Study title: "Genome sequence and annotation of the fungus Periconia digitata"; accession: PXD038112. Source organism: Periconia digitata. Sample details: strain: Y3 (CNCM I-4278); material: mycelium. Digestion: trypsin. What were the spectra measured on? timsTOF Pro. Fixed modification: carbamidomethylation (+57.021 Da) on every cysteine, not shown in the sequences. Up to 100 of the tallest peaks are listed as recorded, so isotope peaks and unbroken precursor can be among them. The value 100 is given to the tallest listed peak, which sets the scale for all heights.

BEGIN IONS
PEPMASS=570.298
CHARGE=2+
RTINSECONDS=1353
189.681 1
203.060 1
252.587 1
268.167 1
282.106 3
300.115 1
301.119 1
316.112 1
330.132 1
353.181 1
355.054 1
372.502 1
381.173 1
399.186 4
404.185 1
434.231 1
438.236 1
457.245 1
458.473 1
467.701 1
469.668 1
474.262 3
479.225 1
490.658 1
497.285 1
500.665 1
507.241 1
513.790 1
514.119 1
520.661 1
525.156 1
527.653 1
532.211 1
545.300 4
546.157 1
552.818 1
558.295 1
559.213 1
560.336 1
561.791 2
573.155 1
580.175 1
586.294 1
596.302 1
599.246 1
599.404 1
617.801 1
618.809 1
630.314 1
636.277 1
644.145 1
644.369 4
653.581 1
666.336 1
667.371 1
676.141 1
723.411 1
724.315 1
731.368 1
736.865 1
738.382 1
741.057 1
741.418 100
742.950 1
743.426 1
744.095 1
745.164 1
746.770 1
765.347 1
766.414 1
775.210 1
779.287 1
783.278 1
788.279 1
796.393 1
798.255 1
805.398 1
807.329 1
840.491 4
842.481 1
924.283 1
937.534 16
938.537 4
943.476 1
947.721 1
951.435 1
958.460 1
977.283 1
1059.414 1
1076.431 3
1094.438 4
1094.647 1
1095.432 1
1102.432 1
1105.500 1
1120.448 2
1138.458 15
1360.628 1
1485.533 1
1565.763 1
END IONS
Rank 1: DSPVPVAVAER
Probability: 0.99
PTMs: none
Formula: C49H82N14O17
Explained intensity: 71%
Bonds covered: 6 of 10
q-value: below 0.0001
Protein: Uncharacterized protein (PDIGIT_LOCUS3310, A0A9W4U8T6)
Measured neutral mass: 1138.581 Da
Stretches of unproven order: D1-S2, V8-R11
Identified fragments: b3-H2O 282.106, b3 300.115, b3 isotope 301.119, b4-H2O 381.173, b4 399.186, y4-NH3 457.245, y4 474.262, y5 545.300, p-NH3 2+ 561.791, y6 644.369, b7 666.336, y7-H2O 723.411, y7 741.418, y8 840.491, y9 937.534, y9 isotope 938.537